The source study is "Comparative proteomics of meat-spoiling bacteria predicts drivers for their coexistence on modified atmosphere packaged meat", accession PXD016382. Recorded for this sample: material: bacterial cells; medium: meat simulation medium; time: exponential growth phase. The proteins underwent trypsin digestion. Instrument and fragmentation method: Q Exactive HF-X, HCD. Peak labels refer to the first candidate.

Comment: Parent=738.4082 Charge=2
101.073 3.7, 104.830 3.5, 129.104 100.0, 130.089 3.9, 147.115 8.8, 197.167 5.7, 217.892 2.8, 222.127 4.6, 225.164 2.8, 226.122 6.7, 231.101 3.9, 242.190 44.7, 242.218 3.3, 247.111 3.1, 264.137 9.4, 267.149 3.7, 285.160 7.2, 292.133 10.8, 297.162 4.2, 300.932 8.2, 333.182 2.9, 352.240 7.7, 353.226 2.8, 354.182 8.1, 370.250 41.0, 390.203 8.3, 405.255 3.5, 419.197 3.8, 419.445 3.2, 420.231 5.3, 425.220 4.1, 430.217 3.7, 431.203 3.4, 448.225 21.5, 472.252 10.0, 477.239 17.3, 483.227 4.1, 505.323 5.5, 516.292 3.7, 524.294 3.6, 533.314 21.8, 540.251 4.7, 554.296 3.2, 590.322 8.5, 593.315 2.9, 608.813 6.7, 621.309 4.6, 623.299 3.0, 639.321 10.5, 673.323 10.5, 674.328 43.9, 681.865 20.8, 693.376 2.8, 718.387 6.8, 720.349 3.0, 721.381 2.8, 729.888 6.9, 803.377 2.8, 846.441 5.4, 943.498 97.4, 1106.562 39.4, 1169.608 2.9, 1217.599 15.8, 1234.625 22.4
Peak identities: y1 +K at 147.115, y3 +GE at 333.182, y4 +G at 390.203, y5 +S at 477.239, y6 +L at 590.322, y7 +Q at 718.387, y8 +Q at 846.441, y9 +P at 943.498, y9^2+ at 472.252, y10 +Y at 1106.562, y11 +Q at 1234.625, y12^2+ +K at 681.865, b2 +LK at 242.190, b3 +Q at 370.250, b4 +Y at 533.314, y1-H2O at 129.104, y1-NH3 at 130.089, y11-NH3 at 1217.599, y11-H2O^2+ at 608.813, b2-NH3 at 225.164, b3-H2O at 352.240, b3-NH3 at 353.226, b4-NH3 at 516.292, a4 at 505.323, prec-NH3^2+ at 729.888, internal PQ at 226.122, internal QY-CO at 264.137, internal QY at 292.133, internal PQQ at 354.182, internal KQY at 420.231, imm. Q at 101.073
Match: LKQYPQQLSGGEK
Match confidence: 99%
Modifications: none
Chemical formula: C65H106N18O21
Calculated monoisotopic mass: 1474.7780 Da
Mass error: +16.2 ppm
Explained intensity: 74%
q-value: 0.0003
Source protein: ABC transporter ATP-binding protein (BTBSAS_10224, A0A1D2KCC4)
Protein positions: 135-147
Taxon: Brochothrix thermosphacta
Precursor neutral mass: 1474.802 Da